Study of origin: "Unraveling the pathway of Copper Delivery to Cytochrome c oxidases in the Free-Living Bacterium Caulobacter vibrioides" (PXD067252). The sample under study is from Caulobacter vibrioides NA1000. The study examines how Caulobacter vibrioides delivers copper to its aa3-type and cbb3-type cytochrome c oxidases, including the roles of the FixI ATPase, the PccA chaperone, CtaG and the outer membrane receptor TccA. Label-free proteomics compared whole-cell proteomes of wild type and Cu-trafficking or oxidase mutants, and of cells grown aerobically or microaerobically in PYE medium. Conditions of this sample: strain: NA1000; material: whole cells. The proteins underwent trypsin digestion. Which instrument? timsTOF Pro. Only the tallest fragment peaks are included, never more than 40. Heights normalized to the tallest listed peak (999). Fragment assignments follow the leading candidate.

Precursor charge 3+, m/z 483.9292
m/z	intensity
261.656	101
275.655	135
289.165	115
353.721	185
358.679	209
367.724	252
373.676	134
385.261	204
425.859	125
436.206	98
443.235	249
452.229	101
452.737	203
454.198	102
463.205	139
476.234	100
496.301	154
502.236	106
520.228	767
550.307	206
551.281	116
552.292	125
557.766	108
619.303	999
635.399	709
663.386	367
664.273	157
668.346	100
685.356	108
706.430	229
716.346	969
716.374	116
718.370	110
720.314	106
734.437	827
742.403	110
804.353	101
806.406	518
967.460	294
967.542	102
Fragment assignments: 463.205 y4 | 520.228 y5 | 619.303 y6 | 716.346 y7 | 358.679 y7++ | 550.307 b5 | 275.655 b5++ | 663.386 b6 | 734.437 b7 | 367.724 b7++ | 668.346 y13-NH3++ | 635.399 a6 | 706.430 a7
Potential peptides:
- PQRPALAPVGC[Carbamidomethyl]AGR (0.90)
Modifications: carbamidomethylation on C11
Molecular formula: C61H104N22O17S
Theoretical neutral mass: 1448.7671 Da
Precursor error: -0.9 ppm
Intensity explained: 59%
Bonds covered: 6 of 13
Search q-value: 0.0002
Protein's organism: Caulobacter vibrioides
Precursor neutral mass: 1448.766 Da